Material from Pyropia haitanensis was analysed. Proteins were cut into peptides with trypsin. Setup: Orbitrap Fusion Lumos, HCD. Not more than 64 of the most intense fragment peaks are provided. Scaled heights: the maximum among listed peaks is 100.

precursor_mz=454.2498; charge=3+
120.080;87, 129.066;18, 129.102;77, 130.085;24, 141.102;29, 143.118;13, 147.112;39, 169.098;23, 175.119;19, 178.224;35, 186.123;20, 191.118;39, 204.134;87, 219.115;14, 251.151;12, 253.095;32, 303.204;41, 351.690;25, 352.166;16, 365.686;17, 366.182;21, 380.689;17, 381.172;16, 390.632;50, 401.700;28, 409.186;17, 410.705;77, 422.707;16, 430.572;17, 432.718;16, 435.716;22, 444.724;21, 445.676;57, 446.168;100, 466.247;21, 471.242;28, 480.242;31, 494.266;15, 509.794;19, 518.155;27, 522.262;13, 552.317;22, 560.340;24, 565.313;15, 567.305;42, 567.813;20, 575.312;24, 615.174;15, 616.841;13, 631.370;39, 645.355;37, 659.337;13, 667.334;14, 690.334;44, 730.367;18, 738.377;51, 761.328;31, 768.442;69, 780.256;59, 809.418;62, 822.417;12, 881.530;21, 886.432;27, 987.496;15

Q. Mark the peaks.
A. 129.066 -> b2, 129.102 -> y1-H2O, 130.085 -> y1-NH3, 147.112 -> y1, 186.123 -> y2-H2O, 204.134 -> y2, 303.204 -> y3, 365.686 -> b7^2, 409.186 -> int. GVDH, 430.572 -> y13^3, 471.242 -> b10-H2O^2, 480.242 -> b10^2, 509.794 -> y10^2, 560.340 -> y6, 567.305 -> y11^2, 616.841 -> y12^2, 631.370 -> y7, 645.355 -> y13^2, 730.367 -> b7, 768.442 -> y8, 881.530 -> y9

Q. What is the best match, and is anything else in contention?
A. AGVDHIHAGTVVGK - 0.99